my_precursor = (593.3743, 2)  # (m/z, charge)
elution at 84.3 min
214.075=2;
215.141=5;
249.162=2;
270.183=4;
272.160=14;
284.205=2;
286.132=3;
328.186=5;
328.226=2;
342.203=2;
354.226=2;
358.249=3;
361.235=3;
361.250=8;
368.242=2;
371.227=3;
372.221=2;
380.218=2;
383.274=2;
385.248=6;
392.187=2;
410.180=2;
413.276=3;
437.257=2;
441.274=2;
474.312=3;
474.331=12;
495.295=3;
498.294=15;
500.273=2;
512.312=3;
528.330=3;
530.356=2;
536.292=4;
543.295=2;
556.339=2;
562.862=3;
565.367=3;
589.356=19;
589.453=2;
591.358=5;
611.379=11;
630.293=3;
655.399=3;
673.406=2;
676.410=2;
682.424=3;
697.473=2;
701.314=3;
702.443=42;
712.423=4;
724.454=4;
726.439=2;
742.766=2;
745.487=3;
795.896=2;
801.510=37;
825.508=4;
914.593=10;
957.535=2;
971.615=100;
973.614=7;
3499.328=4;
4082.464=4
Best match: TIGLVLDILTK
Assignment confidence: 99%
Calculated monoisotopic mass: 1184.7380 Da; Error: -3.4 ppm; Bonds covered: 7 of 10; Neutral mass: 1184.734 Da; Stretches of unproven order: T1-I2, L9-K11
Peak identities:
mz,ion
361.250,y3
474.331,y4
589.356,y5
702.443,y6
801.510,y7
914.593,y8
971.615,y9
215.141,b2
272.160,b3
385.248,b4
712.423,b7
825.508,b8
270.183,int GLV
328.186,int VLD
328.226,int ILT
342.203,int LDI
441.274,int LVLD

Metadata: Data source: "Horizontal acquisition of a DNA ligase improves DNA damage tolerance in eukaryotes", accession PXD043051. Sampled organism(s): Adineta vaga. Recorded for this sample: material: whole animal soluble protein extract. Proteins were digested with trypsin. For these measurements the instrument was timsTOF Pro.